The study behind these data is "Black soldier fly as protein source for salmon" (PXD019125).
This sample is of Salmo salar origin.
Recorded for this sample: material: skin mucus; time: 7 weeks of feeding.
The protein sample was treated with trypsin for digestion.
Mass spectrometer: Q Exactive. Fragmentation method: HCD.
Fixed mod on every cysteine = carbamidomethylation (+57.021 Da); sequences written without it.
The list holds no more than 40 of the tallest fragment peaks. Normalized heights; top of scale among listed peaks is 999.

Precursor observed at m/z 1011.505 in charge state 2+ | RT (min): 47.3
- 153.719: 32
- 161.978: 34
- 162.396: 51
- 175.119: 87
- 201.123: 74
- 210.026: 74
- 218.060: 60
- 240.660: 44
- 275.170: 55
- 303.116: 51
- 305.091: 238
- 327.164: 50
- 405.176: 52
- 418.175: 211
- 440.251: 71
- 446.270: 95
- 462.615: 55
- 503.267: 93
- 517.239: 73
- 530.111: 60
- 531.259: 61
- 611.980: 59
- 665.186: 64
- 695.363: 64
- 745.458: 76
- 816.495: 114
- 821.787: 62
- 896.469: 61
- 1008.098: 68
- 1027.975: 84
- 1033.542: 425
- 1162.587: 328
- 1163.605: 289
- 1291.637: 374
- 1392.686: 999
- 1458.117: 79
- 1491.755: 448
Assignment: LSGCLVTEEGCASLVSALR (prob. 99%)
Intensity explained: 71% | Observed mass: 2020.995 Da | Order not shown by the fragments: L1-S2, G3-C4, G10-C11, S13-V15, S16-L18
Fragment ions: 175.119 (y1) | 446.270 (y4) | 745.458 (y7) | 816.495 (y8) | 1033.542 (y10) | 1162.587 (y11) | 1291.637 (y12) | 1392.686 (y13) | 1491.755 (y14) | 201.123 (b2) | 418.175 (b4) | 531.259 (b5) | 503.267 (a5) | 218.060 (internal-GC) | 305.091 (internal-SGC)